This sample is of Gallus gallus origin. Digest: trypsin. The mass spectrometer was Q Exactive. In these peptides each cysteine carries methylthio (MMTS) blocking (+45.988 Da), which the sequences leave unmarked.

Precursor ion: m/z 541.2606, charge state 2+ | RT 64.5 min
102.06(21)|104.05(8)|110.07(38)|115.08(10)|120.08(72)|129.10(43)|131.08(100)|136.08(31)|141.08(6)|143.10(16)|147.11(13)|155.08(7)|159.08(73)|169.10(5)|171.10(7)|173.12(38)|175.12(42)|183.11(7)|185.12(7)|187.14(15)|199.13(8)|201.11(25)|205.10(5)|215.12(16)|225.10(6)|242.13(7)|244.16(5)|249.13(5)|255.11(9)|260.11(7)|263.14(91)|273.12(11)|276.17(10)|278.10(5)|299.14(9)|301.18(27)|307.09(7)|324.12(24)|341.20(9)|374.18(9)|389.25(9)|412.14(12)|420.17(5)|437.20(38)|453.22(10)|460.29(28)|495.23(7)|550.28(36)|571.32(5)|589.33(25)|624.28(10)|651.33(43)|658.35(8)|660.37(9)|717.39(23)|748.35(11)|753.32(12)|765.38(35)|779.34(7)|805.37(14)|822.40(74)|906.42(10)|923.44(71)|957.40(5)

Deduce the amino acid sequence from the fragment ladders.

The 2+ precursor ion, m/z 541.2606, has neutral mass 1080.507 Da.

y ladder, starting at 19.018 for water plus a proton, read from the C-terminus:
y1 175.12: +156.10 = R
y2 324.12: +149.00 = C(+45.99)
y3 437.20: +113.08 = L/I
y4 550.28: +113.08 = L/I
y5 651.33: +101.05 = T
y6 765.38: +114.05 = N
y7 822.40: +57.02 = G
y8 923.44: +101.04 = T
Subtracting the last y ion from MH+: 158.07 = a gap that could be A + S, or G + T

Result: [158.07]TGNTLLCR, incomplete where a mass is shown. Leu and Ile weigh the same, so both are written L.

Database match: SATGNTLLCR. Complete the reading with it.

158.07: SA, 158.069 by calculation
Total: 1080.506 Da calculated, 1080.507 Da from the precursor.

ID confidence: confident
Peak labels: 175.12 [y1] | 324.12 [y2] | 437.20 [y3] | 550.28 [y4] | 651.33 [y5] | 765.38 [y6] | 822.40 [y7] | 923.44 [y8] | 159.08 [b2] | 307.09 [y2-NH3] | 420.17 [y3-NH3] | 748.35 [y6-NH3] | 805.37 [y7-NH3] | 906.42 [y8-NH3] | 453.22 [y8-H2O^2+] | 131.08 [a2] | 255.11 [internal TGN-H2O] | 273.12 [internal TGN]